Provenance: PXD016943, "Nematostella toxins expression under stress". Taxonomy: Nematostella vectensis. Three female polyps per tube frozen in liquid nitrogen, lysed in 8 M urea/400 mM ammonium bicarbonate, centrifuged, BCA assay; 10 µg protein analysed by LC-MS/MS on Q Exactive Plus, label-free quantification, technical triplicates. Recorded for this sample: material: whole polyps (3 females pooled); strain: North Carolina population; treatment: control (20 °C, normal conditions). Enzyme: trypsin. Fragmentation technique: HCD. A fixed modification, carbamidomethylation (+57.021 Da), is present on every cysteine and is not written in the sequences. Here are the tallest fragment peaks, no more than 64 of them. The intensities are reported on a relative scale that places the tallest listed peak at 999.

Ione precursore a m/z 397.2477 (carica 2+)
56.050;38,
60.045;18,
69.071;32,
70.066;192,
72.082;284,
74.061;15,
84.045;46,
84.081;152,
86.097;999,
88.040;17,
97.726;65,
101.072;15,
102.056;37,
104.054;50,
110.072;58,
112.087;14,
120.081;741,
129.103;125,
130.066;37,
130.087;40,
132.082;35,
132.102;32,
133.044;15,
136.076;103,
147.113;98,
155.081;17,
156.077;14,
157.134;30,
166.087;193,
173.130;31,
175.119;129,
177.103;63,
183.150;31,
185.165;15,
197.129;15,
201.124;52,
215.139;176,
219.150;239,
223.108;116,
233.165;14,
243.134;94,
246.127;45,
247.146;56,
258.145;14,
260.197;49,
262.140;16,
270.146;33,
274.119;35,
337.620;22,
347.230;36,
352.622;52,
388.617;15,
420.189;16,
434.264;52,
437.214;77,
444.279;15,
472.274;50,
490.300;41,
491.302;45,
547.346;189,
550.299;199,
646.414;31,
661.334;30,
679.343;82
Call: FVISSLK [confident]
Mods: none; Theoretical neutral mass: 792.4745 Da; Mass error: +7.9 ppm; Matched intensity: 56%; Bonds covered: 6 of 6; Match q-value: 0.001; Protein: Inositol-1-monophosphatase (NEMVEDRAFT_v1g166138, A7S400); Position in protein: 58-64; Order not shown by the fragments: none
Annotation:
| m/z | ion |
|---|---|
| 86.097 | Imm-L/I |
| 120.081 | Imm-F |
| 72.082 | Imm-V |
| 219.150 | a2 |
| 547.346 | y5 |
| 84.081 | Imm-K-NH3 |
| 129.103 | y1-H2O |
| 147.113 | y1 |
| 247.146 | b2 |
| 434.264 | y4 |
| 201.124 | int IS |
| 260.197 | y2 |
| 130.087 | y1-NH3 |
| 347.230 | y3 |
| 646.414 | y6 |
| 173.130 | int IS-CO |
| 60.045 | Imm-S |